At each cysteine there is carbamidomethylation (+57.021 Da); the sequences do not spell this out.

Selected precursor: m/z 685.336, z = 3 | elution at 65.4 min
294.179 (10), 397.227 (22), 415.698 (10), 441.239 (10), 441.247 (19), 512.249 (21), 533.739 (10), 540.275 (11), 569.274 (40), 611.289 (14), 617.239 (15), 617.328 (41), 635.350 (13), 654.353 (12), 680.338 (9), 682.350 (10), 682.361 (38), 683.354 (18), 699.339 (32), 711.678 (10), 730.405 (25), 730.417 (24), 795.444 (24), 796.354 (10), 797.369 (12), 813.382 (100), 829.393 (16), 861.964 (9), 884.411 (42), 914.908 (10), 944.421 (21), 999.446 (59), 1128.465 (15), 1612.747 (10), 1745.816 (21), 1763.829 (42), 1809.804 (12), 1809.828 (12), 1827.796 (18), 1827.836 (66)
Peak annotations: y2 294.179, internal LPW 397.227, y3 441.247, internal PWID 512.249, internal PWIDG 569.274, internal PWIDGL 682.361, y5 699.339, b7 795.444, y6-NH3 796.354, y6 813.382, y7 884.411, y8 999.446, y9-H2O 1128.465, y15-CH4SO 1763.829, y15 1827.836
ID: LLPWIDGLM[Oxidation]DANEEFFK
Probability: 0.99
Theoretical neutral mass: 2052.9867 Da | Intensity explained: 59% | Bonds covered: 8 of 16 | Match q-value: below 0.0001 | Measured neutral mass: 2052.986 Da | Order taken from the database: P3-G7, L8-M9, F16-K17

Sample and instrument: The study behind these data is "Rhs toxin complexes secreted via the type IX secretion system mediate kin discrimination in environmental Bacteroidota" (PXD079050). Sample organism: Chryseobacterium nematophagum. Experimental condition: material: culture supernatant (secreted proteins); time: overnight culture; extract: TCA precipitation. The protease used was trypsin. Run on timsTOF HT.